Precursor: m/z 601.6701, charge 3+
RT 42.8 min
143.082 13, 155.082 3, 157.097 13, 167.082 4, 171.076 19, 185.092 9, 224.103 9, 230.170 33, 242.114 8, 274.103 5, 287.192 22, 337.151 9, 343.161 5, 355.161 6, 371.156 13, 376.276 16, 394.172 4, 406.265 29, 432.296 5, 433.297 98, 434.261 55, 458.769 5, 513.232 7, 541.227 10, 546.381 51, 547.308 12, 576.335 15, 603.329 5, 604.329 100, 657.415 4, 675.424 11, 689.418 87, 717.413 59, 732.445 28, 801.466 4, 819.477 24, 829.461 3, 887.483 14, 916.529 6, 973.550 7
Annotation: 376.276 y1 +K(+229.16), 433.297 y2 +G, 546.381 y3 +I, 675.424 y4 +E, 732.445 y5 +G, 819.477 y6 +S, 916.529 y7 +P, 458.769 y7 2+, 973.550 y8 +G, 287.192 b1 +(+229.16)-G, 434.261 b2 +F, 547.308 b3 +P(+15.99), 604.329 b4 +G, 717.413 b5 +L, 887.483 b7 +P(+15.99)G, 657.415 y4-H2O, 801.466 y6-H2O, 406.265 a2, 576.335 a4, 689.418 a5, 143.082 int P(+15.99)G-CO, 155.082 int GP, 157.097 int PS-CO, 167.082 int PS-H2O, 171.076 int P(+15.99)G, 185.092 int PS, 224.103 int GPS-H2O, 242.114 int GPS, 274.103 int SGE, 355.161 int P(+15.99)GPS, 371.156 int PSGE, 541.227 int P(+15.99)GPSGE, 230.170 cleaved tag
Sequence: (+229.16)-GFP(+15.99)GLP(+15.99)GPSGEIGK(+229.16) (very likely, 90%)
Modified residues: a TMT 6/10/11-plex tag on the N-terminus, oxidation on P3, oxidation on P6 and a TMT 6/10/11-plex tag on K14
Molecular formula: C76[13C]8H133N17[15N]2O24
Theoretical neutral mass: 1801.9980 Da
Matched intensity: 95%
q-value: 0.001
Species: Danio rerio
Residues whose order the peaks leave open: none

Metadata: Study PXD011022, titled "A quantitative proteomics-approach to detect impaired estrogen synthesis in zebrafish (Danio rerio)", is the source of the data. Sample species: Danio rerio. Sample conditions: material: testis; time: 21 days exposure. Protease: trypsin. MS/MS acquired on Q Exactive.